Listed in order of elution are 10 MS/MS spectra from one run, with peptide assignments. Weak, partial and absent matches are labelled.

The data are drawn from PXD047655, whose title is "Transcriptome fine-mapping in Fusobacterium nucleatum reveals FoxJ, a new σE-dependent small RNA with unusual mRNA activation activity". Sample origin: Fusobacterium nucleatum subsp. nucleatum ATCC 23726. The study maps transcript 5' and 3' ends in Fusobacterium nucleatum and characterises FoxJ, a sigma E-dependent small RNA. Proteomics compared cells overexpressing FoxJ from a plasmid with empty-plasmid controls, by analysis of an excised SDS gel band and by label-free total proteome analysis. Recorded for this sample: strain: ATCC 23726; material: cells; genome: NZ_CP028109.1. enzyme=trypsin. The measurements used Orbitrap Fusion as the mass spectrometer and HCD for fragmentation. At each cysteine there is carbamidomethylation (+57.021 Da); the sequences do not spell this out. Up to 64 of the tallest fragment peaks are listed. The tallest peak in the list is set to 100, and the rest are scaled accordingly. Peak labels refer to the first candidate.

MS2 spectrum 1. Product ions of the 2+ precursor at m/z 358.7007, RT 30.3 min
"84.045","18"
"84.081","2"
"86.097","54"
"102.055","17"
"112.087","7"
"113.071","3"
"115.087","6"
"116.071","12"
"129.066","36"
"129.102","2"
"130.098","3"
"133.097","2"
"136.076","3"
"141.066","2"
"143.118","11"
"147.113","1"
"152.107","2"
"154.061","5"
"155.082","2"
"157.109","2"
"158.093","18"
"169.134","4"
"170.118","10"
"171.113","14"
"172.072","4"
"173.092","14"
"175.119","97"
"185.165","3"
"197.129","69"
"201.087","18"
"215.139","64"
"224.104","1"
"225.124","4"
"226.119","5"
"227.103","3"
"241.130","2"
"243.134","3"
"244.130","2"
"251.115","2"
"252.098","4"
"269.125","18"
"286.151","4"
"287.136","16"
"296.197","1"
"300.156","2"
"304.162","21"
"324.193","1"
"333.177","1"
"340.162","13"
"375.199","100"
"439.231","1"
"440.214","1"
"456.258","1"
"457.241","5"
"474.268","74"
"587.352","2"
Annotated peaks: none
Interpretation: unidentified

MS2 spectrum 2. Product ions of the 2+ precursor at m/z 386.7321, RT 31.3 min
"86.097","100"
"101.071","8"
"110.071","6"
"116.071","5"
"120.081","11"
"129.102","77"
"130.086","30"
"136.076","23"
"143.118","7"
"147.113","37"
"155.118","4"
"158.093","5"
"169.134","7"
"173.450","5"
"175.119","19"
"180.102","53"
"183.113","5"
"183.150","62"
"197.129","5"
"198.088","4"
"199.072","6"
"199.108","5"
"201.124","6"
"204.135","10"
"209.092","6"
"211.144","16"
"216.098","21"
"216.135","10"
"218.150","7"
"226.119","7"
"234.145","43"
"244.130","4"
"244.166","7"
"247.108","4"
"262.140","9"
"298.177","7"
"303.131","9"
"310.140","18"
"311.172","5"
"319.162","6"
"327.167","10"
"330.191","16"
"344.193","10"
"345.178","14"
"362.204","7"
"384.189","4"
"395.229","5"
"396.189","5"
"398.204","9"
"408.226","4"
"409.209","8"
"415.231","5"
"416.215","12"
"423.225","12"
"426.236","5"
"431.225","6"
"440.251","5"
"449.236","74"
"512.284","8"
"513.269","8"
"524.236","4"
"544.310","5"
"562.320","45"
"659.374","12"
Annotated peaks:
86.097 Imm-L/I
101.071 Imm-Q
129.102 y1-H2O
130.086 y1-NH3
147.113 y1
183.113 internal IS-H2O
183.150 a2
198.088 internal SQ-H2O
201.124 internal IS
211.144 b2
216.098 internal SQ
216.135 y2-H2O
234.145 y2
298.177 internal PIS
303.131 internal SQS
330.191 y6++
344.193 y3-H2O
345.178 y3-NH3
362.204 y3
416.215 internal ISQS
426.236 internal PISQ
431.225 y4-H2O
449.236 y4
513.269 internal PISQS
544.310 y5-H2O
562.320 y5
659.374 y6
Interpretation: IPISQSK, 0.98
Monoisotopic mass: 771.4491 Da

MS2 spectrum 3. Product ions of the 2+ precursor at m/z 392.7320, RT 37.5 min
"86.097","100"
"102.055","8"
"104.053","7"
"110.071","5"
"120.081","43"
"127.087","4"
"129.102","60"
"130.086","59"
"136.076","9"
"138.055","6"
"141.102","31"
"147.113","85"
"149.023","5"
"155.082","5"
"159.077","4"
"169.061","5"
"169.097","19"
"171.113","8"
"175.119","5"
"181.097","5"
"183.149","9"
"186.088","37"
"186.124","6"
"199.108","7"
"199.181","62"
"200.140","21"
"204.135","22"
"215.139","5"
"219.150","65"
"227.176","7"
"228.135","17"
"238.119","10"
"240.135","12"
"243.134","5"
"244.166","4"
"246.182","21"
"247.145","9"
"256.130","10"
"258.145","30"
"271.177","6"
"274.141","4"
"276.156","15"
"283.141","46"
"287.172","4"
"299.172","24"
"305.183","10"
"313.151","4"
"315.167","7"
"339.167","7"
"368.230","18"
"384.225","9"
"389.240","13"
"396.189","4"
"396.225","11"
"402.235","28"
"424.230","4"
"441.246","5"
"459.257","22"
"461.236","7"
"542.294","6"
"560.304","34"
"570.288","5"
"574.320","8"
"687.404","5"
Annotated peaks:
86.097 Imm-L/I
102.055 Imm-E
129.102 y1-H2O
130.086 y1-NH3
141.102 a2
147.113 y1
169.097 b2
258.145 y2-H2O
276.156 y2
283.141 b3
299.172 internal ANI
368.230 a4
389.240 y3
396.225 b4
687.404 y6
Interpretation: PANIIEK, 0.85
Monoisotopic mass: 783.4491 Da

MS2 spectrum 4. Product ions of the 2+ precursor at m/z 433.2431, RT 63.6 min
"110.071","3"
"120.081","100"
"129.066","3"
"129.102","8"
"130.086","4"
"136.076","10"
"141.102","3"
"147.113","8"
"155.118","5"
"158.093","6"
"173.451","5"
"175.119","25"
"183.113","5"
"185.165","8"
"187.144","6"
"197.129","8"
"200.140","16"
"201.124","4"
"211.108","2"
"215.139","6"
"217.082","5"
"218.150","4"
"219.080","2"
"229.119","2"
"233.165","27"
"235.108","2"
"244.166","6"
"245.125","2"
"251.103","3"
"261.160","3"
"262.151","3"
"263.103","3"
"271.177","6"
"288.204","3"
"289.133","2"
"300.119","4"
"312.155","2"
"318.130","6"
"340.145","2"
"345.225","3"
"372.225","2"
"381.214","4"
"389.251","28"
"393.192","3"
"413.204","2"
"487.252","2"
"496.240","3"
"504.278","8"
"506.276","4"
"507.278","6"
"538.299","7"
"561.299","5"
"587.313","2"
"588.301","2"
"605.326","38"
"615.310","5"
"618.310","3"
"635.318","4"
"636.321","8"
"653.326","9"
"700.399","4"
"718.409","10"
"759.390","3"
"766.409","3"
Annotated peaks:
120.081 Imm-F
158.093 y1-NH3
175.119 y1
187.144 internal LT-CO
197.129 internal LT-H2O
215.139 internal LT
217.082 internal TD
233.165 a2
261.160 b2
271.177 y2-NH3
288.204 y2
300.119 internal TDT-H2O
318.130 internal TDT
372.225 y3-NH3
389.251 y3
487.252 y4-NH3
504.278 y4
587.313 y5-H2O
588.301 y5-NH3
605.326 y5
700.399 y6-H2O
718.409 y6
Interpretation: FLTDTIR, 0.95
Monoisotopic mass: 864.4705 Da

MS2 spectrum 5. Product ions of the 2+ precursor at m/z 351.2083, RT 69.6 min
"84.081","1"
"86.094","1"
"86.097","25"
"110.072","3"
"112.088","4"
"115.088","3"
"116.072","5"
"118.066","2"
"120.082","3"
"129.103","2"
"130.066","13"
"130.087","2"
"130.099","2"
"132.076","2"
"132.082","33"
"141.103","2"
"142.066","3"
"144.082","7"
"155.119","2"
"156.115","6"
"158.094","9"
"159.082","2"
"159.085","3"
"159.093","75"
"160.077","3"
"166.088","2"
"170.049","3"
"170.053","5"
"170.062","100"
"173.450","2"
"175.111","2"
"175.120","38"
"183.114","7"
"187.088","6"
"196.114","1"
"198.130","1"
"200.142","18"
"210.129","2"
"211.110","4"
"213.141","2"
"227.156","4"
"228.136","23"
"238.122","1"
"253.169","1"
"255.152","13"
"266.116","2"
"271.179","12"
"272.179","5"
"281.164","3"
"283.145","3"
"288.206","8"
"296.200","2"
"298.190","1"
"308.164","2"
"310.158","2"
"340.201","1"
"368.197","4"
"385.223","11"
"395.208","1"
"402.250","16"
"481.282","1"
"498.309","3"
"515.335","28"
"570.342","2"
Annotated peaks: none
Interpretation: unassigned

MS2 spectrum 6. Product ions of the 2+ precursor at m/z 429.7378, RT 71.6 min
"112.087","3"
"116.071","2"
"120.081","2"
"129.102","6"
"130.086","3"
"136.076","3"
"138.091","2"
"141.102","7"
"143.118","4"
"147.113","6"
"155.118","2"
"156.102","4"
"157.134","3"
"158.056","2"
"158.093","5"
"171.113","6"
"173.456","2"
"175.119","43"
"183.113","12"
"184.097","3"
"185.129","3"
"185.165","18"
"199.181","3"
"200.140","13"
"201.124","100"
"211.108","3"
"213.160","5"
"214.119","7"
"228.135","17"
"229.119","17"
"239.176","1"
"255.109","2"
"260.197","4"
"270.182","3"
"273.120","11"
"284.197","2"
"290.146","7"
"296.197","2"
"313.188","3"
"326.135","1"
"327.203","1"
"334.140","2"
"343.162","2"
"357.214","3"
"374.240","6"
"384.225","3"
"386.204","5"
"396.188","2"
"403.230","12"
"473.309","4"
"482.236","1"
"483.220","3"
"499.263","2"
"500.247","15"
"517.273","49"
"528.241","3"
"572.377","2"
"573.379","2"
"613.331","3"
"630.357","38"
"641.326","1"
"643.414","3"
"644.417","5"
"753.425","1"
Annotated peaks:
112.087 Imm-R-NH3
158.093 y1-NH3
175.119 y1
200.140 internal IN-CO
201.124 a2
211.108 b2-H2O
228.135 internal IN
229.119 b2
273.120 y2-NH3
290.146 y2
343.162 internal NLD
386.204 y3-NH3
403.230 y3
499.263 y4-H2O
500.247 y4-NH3
517.273 y4
613.331 y5-NH3
630.357 y5
Interpretation: DLINLDR, 0.90
Monoisotopic mass: 857.4607 Da
Looks chimeric with: VLAVVNLK, charge 2, m/z 428.29; its peaks: y1 147.113, b2 213.160, y2 260.197, b3 284.197, y3 374.240, y4 473.309, y5 572.377, y6 643.414

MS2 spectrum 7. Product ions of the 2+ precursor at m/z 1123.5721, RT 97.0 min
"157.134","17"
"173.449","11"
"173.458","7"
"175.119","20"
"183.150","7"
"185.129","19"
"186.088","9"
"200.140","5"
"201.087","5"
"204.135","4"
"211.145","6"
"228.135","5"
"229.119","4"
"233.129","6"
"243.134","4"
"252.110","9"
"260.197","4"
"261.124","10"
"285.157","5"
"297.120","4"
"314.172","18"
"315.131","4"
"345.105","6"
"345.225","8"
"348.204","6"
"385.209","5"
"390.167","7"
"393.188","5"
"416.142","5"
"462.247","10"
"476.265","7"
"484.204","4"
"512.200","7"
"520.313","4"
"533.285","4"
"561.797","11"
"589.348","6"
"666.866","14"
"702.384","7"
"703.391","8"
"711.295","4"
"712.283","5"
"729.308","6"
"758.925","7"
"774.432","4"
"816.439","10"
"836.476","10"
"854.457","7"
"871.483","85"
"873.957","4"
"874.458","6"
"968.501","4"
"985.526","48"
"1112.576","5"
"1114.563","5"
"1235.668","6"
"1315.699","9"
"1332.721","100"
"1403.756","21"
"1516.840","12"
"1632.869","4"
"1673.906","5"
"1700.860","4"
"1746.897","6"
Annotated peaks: none
Interpretation: unknown

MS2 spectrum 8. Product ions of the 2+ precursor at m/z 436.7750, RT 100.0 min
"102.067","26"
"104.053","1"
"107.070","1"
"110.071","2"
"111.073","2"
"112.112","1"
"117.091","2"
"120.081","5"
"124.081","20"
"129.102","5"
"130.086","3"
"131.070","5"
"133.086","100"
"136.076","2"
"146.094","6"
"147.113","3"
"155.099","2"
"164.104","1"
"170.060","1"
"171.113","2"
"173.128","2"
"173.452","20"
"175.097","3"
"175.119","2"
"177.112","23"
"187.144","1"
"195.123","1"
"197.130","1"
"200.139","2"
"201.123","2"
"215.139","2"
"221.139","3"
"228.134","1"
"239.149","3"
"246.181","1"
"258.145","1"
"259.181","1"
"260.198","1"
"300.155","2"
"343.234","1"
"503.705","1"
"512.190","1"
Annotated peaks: none
Interpretation: unknown

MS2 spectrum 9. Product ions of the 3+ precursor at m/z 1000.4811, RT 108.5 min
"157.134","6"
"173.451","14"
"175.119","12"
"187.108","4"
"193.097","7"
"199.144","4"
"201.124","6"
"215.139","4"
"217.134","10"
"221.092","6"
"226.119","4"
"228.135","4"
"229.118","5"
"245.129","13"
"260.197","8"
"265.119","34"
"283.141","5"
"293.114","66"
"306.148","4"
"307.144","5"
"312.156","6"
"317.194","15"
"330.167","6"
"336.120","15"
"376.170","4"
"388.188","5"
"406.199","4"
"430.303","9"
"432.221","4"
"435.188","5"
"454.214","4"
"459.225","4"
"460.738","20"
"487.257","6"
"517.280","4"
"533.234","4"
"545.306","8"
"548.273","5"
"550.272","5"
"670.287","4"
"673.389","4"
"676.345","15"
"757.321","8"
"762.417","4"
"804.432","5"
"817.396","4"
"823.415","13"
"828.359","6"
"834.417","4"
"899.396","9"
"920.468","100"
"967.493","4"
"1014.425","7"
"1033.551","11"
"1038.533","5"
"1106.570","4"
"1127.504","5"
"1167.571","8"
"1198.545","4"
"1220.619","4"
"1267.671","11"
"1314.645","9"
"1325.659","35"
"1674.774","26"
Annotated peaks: none
Interpretation: not identified

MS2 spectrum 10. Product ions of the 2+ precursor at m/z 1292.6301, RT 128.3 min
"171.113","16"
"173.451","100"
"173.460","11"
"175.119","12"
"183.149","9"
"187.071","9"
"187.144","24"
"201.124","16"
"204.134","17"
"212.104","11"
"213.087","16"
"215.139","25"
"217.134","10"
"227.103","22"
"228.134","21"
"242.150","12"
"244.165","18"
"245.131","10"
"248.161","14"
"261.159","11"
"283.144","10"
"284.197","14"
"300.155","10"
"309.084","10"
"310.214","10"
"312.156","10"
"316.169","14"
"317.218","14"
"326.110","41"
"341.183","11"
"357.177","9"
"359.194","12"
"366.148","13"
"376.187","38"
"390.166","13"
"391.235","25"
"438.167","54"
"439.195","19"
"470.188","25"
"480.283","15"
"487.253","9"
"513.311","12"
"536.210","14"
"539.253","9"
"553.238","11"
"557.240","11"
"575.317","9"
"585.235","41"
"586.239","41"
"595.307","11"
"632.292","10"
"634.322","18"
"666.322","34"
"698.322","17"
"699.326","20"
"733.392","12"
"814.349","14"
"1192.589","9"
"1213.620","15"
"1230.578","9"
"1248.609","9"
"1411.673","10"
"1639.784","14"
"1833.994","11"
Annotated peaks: none
Interpretation: no reliable match